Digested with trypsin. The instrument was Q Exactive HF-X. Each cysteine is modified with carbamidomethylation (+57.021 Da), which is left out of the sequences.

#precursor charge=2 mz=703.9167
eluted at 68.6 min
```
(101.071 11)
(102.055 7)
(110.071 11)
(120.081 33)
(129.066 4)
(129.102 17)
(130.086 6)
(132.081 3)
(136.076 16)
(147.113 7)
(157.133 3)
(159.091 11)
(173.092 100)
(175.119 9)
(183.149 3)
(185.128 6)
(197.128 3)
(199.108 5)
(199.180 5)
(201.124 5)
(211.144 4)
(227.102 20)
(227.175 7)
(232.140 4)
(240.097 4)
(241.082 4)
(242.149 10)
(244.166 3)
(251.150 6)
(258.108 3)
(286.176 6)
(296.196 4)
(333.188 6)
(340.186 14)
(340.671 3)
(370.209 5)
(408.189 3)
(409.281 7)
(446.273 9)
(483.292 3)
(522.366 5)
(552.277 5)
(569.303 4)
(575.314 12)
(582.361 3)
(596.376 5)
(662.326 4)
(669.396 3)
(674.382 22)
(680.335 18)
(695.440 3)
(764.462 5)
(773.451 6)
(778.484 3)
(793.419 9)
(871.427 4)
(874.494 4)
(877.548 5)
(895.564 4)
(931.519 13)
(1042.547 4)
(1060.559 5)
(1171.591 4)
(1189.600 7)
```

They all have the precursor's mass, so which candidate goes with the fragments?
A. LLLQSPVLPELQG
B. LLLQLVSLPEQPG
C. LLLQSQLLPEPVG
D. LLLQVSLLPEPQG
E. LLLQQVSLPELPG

E (LLLQQVSLPELPG). In terms of matched b and y ions, the counts are 1 for A, 2 for B, 1 for C, 1 for D and 6 for E.

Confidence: firm
Assigned peaks:
173.092	y2
286.176	y3
227.175	b2
596.376	b5
695.440	b6
895.564	b8
764.462	b7-H2O
877.548	b8-H2O
199.180	a2
340.186	LPE internal
370.209	LQQ internal
483.292	LLQQ internal
101.071	imm(Q)
102.055	imm(E)